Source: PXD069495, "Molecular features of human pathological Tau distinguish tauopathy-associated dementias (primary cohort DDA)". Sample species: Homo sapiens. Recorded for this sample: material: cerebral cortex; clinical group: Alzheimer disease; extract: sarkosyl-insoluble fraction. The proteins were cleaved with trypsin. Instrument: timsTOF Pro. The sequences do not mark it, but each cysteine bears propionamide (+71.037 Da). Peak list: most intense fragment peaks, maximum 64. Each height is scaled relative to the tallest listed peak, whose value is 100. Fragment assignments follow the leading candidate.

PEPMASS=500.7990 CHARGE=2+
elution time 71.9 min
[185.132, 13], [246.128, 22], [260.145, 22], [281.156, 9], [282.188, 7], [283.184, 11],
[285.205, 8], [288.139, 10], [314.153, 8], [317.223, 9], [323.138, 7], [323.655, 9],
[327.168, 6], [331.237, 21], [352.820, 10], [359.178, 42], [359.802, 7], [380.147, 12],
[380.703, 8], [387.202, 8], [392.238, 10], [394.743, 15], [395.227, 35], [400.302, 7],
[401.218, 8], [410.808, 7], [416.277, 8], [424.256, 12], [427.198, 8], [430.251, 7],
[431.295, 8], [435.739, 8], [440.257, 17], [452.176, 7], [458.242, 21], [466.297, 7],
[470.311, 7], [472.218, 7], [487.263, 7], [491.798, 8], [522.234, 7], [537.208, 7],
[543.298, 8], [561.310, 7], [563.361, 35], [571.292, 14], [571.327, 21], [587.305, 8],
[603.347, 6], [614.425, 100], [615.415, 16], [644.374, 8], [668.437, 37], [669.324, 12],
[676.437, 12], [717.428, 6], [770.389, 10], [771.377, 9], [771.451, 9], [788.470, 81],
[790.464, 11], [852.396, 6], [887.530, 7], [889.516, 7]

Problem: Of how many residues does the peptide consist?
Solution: 9 amino acid residues.

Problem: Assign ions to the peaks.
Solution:
- y3 +IAK, 331.237
- y6 +IAV, 614.425
- y7 +C, 788.470
- y7++, 394.743
- y8 +V, 887.530
- b5, 571.292
- y7-NH3, 771.451
- a2, 185.132
- a3, 359.178
- a5, 543.298
- prec-H2O++, 491.798
- internal VCIA, 458.242

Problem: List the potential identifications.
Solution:
1) (+42.01)-AVCIAVIAK	high, 99%

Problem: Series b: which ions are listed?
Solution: b5.

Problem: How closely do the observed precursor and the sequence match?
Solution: Referenced to the computed m/z of 500.7966, the error is +4.8 ppm.

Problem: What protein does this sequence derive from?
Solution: Trafficking protein particle complex subunit 2-like protein (TRAPPC2L, Q9UL33), residues 2 to 10.

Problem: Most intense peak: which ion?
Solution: The peak at m/z 614.425 is assigned to y6, which represents the last 6 residues (IAVIAK), charge 1+.